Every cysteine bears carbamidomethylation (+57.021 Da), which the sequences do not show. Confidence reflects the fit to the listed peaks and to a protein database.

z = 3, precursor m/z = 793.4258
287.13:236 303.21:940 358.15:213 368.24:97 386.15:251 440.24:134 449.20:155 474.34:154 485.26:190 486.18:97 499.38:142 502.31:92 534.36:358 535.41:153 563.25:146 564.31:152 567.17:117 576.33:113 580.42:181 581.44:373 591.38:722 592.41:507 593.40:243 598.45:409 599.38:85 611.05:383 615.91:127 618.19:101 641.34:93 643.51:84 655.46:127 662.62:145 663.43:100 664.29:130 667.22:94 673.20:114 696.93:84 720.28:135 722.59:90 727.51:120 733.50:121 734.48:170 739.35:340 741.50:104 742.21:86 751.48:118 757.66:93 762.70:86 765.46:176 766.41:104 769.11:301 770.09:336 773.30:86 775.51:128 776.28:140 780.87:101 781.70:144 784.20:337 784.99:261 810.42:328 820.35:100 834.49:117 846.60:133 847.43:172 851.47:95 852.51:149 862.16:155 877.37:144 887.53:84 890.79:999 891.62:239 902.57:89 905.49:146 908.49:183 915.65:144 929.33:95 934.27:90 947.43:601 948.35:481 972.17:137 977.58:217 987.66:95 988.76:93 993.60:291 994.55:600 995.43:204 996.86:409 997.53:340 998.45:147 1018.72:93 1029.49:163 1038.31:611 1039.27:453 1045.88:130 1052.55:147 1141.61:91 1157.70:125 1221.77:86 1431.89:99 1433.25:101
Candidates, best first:
* TANVVLGNAFGIPGITPDTHVQR at M+1	45%
* TANVVLGNAFGIPGITPDTHVQ(deam)R	30%
* TANVVLGN(deam)AFGIPGITPDTHVQR	5%
* something unlisted	20%
Measured neutral mass: 2377.256 Da (M+1 peak)
Annotation (first sequence):
287.13	b3
303.21	y2
368.24	b4-H2O
386.15	b4
485.26	b5
580.42	b6-H2O
598.45	b6
599.38	b6 isotope
611.05	y11++
655.46	b7
751.48	b8-H2O
769.11	y14++ or b8
852.51	y7
862.16	y16++
890.79	y17++
947.43	y18++
987.66	b10 or y19-H2O++
996.86	y19++
1038.31	b21++
1157.70	b12

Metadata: Material from Cutibacterium granulosum DSM 20700 was analysed. Protease used: trypsin. Note that the data were acquired on Orbitrap Fusion Lumos with CID fragmentation. Fragment masses are of low resolution, good to about 0.5 m/z.